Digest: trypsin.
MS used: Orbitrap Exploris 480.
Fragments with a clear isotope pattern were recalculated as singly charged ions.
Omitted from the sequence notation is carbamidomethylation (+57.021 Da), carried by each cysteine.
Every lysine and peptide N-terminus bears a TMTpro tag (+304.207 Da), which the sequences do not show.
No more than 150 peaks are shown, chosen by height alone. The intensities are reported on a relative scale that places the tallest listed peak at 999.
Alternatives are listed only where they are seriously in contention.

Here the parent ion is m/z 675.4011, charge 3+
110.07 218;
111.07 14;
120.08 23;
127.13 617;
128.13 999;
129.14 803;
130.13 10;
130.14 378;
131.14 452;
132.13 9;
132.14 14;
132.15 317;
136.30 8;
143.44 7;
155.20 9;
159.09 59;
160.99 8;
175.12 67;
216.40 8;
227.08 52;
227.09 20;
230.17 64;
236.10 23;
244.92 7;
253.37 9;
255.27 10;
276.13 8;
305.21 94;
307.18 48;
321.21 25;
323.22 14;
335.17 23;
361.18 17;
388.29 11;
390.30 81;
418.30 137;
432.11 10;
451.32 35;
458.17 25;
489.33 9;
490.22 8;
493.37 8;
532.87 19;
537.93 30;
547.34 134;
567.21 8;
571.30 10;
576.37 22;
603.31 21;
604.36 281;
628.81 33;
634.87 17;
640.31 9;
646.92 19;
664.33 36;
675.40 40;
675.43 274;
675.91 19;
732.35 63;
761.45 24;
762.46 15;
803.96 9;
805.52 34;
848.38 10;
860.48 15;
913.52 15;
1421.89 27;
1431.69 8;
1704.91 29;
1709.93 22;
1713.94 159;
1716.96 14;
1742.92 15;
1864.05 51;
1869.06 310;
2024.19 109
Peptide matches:
  IKITLDELEGER [very strong, 99%]
Modified residues: only the fixed ones
Chemical formula: C77[13C]14H156N18[15N]4O28
Calculated mass: 2023.1811 Da
Error: +0.2 ppm
Matched intensity: 65%
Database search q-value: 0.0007
Measured neutral mass: 2023.181 Da
Residues the ladder does not order: K2-T4, L5-D6, G10-E11
Ion assignments: 127.13 reporter ion | 128.13 reporter ion | 129.14 reporter ion | 130.13 reporter ion | 130.14 reporter ion | 131.14 reporter ion | 132.13 reporter ion | 132.14 reporter ion | 132.15 reporter ion | 175.12 y1 | 305.21 tag ion | 361.18 y3 | 390.30 a1 | 418.30 b1 | 490.22 y4 | 532.87 b4++ | 603.31 y5 | 646.92 b6++ | 675.40 parent+++ | 732.35 y6 | 803.96 y11++ | 1421.89 b7 | 2024.19 parent